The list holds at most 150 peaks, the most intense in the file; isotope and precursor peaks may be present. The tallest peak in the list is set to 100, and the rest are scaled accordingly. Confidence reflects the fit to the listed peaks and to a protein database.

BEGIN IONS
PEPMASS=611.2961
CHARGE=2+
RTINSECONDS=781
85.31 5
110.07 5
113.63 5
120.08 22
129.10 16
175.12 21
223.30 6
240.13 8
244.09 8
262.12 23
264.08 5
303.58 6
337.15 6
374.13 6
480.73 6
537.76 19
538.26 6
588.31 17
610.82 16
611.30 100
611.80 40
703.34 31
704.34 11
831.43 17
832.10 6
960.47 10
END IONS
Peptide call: FNEKDGQVER
How sure: 0.99
Theoretical neutral mass: 1220.5786 Da
Intensity explained: 78%
Backbone bonds with an ion: 6 of 9
Organism: Bos taurus
Residues whose order the peaks leave open: G6-E9
Ion assignments:
mz,ion
611.30,parent++
611.80,parent++ M+1
703.34,y6
262.12,b2
120.08,Imm-F
175.12,y1
537.76,y9++
588.31,y5
831.43,y7
704.34,y6 M+1
960.47,y8
244.09,internal-NE
374.13,b3-NH3
337.15,b6-H2O++

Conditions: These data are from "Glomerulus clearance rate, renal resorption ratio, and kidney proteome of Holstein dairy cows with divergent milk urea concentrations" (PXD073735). Material from Bos taurus was analysed. The sample: strain: German Holstein; material: kidney cortex and medulla; medium: total mixed ration, 15% crude protein. Digestion: trypsin. Spectra were acquired on Q Exactive HF.